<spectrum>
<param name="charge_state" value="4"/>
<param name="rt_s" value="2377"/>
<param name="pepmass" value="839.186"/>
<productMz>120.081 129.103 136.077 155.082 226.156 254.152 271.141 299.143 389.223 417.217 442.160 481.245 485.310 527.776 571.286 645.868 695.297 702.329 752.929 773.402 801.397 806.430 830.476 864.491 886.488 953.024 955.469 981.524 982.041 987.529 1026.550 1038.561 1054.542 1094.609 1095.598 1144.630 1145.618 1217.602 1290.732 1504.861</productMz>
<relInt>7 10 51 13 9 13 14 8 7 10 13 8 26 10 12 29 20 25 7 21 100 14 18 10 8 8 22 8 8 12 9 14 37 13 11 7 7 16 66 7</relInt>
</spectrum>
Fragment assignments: {"y1-H2O": 129.103, "immonium Y": 136.077, "internal PG": 155.082, "internal VPG": 254.152, "internal GVN": 271.141, "internal PGVY": 417.217, "internal YYD": 442.160, "y4": 485.310, "b10^2": 527.776, "b5": 571.286, "y11^2": 645.868, "b6": 702.329, "a7": 773.402, "b7": 801.397, "y15^2": 830.476, "y7": 864.491, "b9": 955.469, "y18^2": 987.529, "a10": 1026.550, "b10": 1054.542, "y9": 1094.609, "b11": 1217.602, "y11": 1290.732}
Peptide candidates:
- LRADDMVPGVYYDAQGVNVPVMVEHLPLQK (90%)
PTMs: none
Elemental formula: C150H237N39O44S2
Intensity explained: 78%
Bonds covered: 12 of 29
Protein: Large ribosomal subunit protein bL25 (rplY, A0A4P6HIM1)
Position in protein: 23-52
Precursor neutral mass: 3352.715 Da
Order not shown by the fragments: L1-D5, P8-G9, D13-Q15, G16-V19, P20-V21, M22-V23, E24-L26, P27-K30

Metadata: Proteolytic enzyme: trypsin. Instrument: Orbitrap Exploris 480; fragmentation: HCD.